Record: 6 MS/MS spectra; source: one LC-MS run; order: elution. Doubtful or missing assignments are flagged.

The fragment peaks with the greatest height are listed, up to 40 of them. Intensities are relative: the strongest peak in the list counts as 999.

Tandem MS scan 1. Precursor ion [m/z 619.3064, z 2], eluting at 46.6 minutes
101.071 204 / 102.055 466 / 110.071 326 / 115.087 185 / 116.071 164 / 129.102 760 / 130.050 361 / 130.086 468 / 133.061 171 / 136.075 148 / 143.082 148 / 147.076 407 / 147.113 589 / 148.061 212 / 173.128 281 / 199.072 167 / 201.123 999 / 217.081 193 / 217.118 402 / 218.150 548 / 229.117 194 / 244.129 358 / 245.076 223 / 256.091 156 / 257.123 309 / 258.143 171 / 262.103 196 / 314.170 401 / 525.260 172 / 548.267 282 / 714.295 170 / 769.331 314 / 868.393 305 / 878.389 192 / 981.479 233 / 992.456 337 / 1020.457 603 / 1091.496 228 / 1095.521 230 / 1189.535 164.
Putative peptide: AANLVEDGVEAK with a sodium ion in place of a proton (+21.982 Da); the site is not settled
Conf.: 0.90
Annotation:
101.071 204 unassigned / 102.055 466 E immonium / 110.071 326 unassigned / 115.087 185 a2 / 116.071 164 unassigned / 129.102 760 y1-H2O / 130.050 361 unassigned / 130.086 468 y1-NH3 / 133.061 171 unassigned / 136.075 148 unassigned / 143.082 148 b2 / 147.076 407 unassigned / 147.113 589 y1 / 148.061 212 unassigned / 173.128 281 unassigned / 199.072 167 unassigned / 201.123 999 y2-NH3 / 217.081 193 internal-ED-CO / 217.118 402 unassigned / 218.150 548 y2 / 229.117 194 internal-VE / 244.129 358 unassigned / 245.076 223 internal-ED / 256.091 156 unassigned / 257.123 309 b3 / 258.143 171 unassigned / 262.103 196 unassigned / 314.170 401 unassigned / 525.260 172 y5 / 548.267 282 y10++ / 714.295 170 unassigned / 769.331 314 y7 / 868.393 305 y8 / 878.389 192 unassigned / 981.479 233 y9 / 992.456 337 a10 / 1020.457 603 b10 / 1091.496 228 b11 / 1095.521 230 y10 / 1189.535 164 unassigned.

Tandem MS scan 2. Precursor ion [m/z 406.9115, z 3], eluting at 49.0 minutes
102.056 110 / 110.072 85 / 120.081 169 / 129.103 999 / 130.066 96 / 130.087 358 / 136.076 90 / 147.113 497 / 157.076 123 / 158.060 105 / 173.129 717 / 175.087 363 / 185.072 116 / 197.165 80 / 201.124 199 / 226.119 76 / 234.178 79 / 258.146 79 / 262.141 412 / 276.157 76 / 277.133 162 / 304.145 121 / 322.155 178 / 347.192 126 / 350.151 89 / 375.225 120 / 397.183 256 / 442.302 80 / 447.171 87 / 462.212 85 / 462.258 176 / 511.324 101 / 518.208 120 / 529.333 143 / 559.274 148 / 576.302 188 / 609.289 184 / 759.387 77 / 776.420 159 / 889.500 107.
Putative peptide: TVKISLNSIDK selected as M+1
Conf.: 0.99
Annotation:
102.056 110 unassigned / 110.072 85 unassigned / 120.081 169 unassigned / 129.103 999 y1-H2O / 130.066 96 unassigned / 130.087 358 y1-NH3 / 136.076 90 unassigned / 147.113 497 y1 / 157.076 123 unassigned / 158.060 105 unassigned / 173.129 717 a2 / 175.087 363 unassigned / 185.072 116 unassigned / 197.165 80 unassigned / 201.124 199 b2 / 226.119 76 unassigned / 234.178 79 unassigned / 258.146 79 unassigned / 262.141 412 y2 / 276.157 76 unassigned / 277.133 162 unassigned / 304.145 121 unassigned / 322.155 178 unassigned / 347.192 126 unassigned / 350.151 89 unassigned / 375.225 120 y3 / 397.183 256 unassigned / 442.302 80 b4 / 447.171 87 unassigned / 462.212 85 unassigned / 462.258 176 y4 / 511.324 101 b5-H2O / 518.208 120 unassigned / 529.333 143 b5 / 559.274 148 y5-NH3 / 576.302 188 y5 / 609.289 184 unassigned / 759.387 77 y7-NH3 / 776.420 159 y7 / 889.500 107 y8.

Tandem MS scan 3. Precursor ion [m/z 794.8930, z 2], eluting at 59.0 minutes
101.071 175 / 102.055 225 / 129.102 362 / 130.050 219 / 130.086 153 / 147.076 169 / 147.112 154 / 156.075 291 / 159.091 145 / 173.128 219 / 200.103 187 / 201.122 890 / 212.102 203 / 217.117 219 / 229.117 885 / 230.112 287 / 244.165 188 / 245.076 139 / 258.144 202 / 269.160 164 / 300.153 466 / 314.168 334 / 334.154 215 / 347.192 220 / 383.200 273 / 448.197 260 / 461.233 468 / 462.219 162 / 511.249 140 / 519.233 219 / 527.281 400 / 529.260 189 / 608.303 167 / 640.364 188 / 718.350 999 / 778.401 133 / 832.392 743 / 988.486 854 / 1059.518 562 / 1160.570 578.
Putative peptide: DLAQTAGVNPNTMQK selected as M+1
Conf.: 0.99
Annotation:
101.071 175 Q immonium / 102.055 225 unassigned / 129.102 362 y1-H2O / 130.050 219 unassigned / 130.086 153 y1-NH3 / 147.076 169 unassigned / 147.112 154 y1 / 156.075 291 unassigned / 159.091 145 unassigned / 173.128 219 unassigned / 200.103 187 internal-AQ / 201.122 890 a2 / 212.102 203 internal-NP / 217.117 219 unassigned / 229.117 885 b2 / 230.112 287 internal-QT / 244.165 188 unassigned / 245.076 139 unassigned / 258.144 202 y2-NH3 / 269.160 164 unassigned / 300.153 466 b3 / 314.168 334 unassigned / 334.154 215 unassigned / 347.192 220 unassigned / 383.200 273 unassigned / 448.197 260 unassigned / 461.233 468 unassigned / 462.219 162 unassigned / 511.249 140 b5-H2O / 519.233 219 unassigned / 527.281 400 unassigned / 529.260 189 b5 / 608.303 167 unassigned / 640.364 188 unassigned / 718.350 999 y6 / 778.401 133 unassigned / 832.392 743 y7 / 988.486 854 y9 / 1059.518 562 y10 / 1160.570 578 y11.

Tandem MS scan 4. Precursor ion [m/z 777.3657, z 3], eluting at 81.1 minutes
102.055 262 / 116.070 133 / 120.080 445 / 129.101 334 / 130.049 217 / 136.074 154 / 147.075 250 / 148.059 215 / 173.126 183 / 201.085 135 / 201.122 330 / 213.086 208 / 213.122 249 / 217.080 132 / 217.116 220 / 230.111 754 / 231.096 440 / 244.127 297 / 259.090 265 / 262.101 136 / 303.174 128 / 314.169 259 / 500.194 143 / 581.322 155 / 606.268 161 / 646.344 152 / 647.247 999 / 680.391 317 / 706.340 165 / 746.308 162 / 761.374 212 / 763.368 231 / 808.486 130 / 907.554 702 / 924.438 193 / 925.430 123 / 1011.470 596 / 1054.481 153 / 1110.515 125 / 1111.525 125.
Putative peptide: RSDYIAGFSGFGNSYVSDEQK selected as M+3
Conf.: 0.55
Other candidates: other, 0.45
Annotation:
102.055 262 E immonium / 116.070 133 unassigned / 120.080 445 F immonium / 129.101 334 y1-H2O / 130.049 217 unassigned / 136.074 154 Y immonium / 147.075 250 unassigned / 148.059 215 unassigned / 173.126 183 unassigned / 201.085 135 unassigned / 201.122 330 unassigned / 213.086 208 unassigned / 213.122 249 unassigned / 217.080 132 unassigned / 217.116 220 unassigned / 230.111 754 unassigned / 231.096 440 unassigned / 244.127 297 unassigned / 259.090 265 unassigned / 262.101 136 unassigned / 303.174 128 unassigned / 314.169 259 unassigned / 500.194 143 unassigned / 581.322 155 unassigned / 606.268 161 y5 / 646.344 152 unassigned / 647.247 999 unassigned / 680.391 317 unassigned / 706.340 165 b6 / 746.308 162 unassigned / 761.374 212 unassigned / 763.368 231 b7 / 808.486 130 unassigned / 907.554 702 unassigned / 924.438 193 unassigned / 925.430 123 unassigned / 1011.470 596 unassigned / 1054.481 153 b10 / 1110.515 125 unassigned / 1111.525 125 unassigned.

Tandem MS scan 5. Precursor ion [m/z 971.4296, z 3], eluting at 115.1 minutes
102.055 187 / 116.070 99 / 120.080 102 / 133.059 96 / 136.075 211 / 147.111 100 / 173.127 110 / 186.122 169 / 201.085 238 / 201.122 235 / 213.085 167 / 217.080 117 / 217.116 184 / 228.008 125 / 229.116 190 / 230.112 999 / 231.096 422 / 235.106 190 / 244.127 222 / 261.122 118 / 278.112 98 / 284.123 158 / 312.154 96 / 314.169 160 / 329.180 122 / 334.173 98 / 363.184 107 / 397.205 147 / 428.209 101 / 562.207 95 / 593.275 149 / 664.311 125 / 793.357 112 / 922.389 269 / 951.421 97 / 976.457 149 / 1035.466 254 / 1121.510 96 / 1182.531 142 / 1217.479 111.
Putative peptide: DFIQQNYTPYEGDGTFLEEATEDTK selected as M+1
Conf.: 0.65
Other candidates: DFIQQN(deam)YTPYEGDGTFLEEATEDTK, 0.15; other, 0.20
Deamidation and a 13C precursor both add about 1 Da.
Annotation (top candidate):
102.055 187 E immonium / 116.070 99 y2-NH3++ / 120.080 102 F immonium / 133.059 96 unassigned / 136.075 211 Y immonium / 147.111 100 y1 / 173.127 110 unassigned / 186.122 169 unassigned / 201.085 238 unassigned / 201.122 235 unassigned / 213.085 167 unassigned / 217.080 117 unassigned / 217.116 184 unassigned / 228.008 125 unassigned / 229.116 190 unassigned / 230.112 999 unassigned / 231.096 422 unassigned / 235.106 190 a2 / 244.127 222 unassigned / 261.122 118 unassigned / 278.112 98 unassigned / 284.123 158 unassigned / 312.154 96 unassigned / 314.169 160 unassigned / 329.180 122 unassigned / 334.173 98 unassigned / 363.184 107 y3 / 397.205 147 unassigned / 428.209 101 unassigned / 562.207 95 internal-PYEGD / 593.275 149 y5 / 664.311 125 y6 / 793.357 112 y7 / 922.389 269 y8 / 951.421 97 y17++ / 976.457 149 unassigned / 1035.466 254 y9 / 1121.510 96 unassigned / 1182.531 142 y10 / 1217.479 111 unassigned.

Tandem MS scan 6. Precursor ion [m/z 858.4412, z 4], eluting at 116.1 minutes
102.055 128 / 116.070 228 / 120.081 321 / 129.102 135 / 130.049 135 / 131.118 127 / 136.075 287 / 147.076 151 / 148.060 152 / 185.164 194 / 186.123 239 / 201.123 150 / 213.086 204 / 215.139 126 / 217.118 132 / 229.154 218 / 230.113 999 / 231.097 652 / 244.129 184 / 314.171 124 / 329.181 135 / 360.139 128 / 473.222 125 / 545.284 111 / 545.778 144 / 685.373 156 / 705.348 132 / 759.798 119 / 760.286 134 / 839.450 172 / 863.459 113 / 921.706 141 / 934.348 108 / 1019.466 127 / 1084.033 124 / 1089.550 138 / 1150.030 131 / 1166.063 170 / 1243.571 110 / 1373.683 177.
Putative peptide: IVTEELPGIFYSNENVIHGLNPEVQDFVQK selected as M+2
Conf.: 0.55
Other candidates: other, 0.45
Annotation:
102.055 128 E immonium / 116.070 228 unassigned / 120.081 321 F immonium / 129.102 135 y1-H2O / 130.049 135 unassigned / 131.118 127 unassigned / 136.075 287 Y immonium / 147.076 151 unassigned / 148.060 152 unassigned / 185.164 194 a2 / 186.123 239 unassigned / 201.123 150 unassigned / 213.086 204 unassigned / 215.139 126 unassigned / 217.118 132 unassigned / 229.154 218 unassigned / 230.113 999 unassigned / 231.097 652 unassigned / 244.129 184 unassigned / 314.171 124 unassigned / 329.181 135 unassigned / 360.139 128 internal-TEE / 473.222 125 internal-TEEL / 545.284 111 y9++ / 545.778 144 unassigned / 685.373 156 b6 / 705.348 132 unassigned / 759.798 119 unassigned / 760.286 134 unassigned / 839.450 172 b8 / 863.459 113 y7 / 921.706 141 unassigned / 934.348 108 unassigned / 1019.466 127 unassigned / 1084.033 124 y19++ / 1089.550 138 y9 / 1150.030 131 unassigned / 1166.063 170 unassigned / 1243.571 110 unassigned / 1373.683 177 y12.

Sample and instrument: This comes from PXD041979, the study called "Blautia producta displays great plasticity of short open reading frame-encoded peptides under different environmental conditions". Sample: Blautia producta ATCC 27340 = DSM 2950. Experimental condition: strain: DSM 2950; genome: CP039126; material: cells; time: exponential phase; medium: YCFA; extract: low-molecular-weight fraction, basic depletion (ACN/TEAB). enzyme=trypsin. Which fragmentation method? HCD.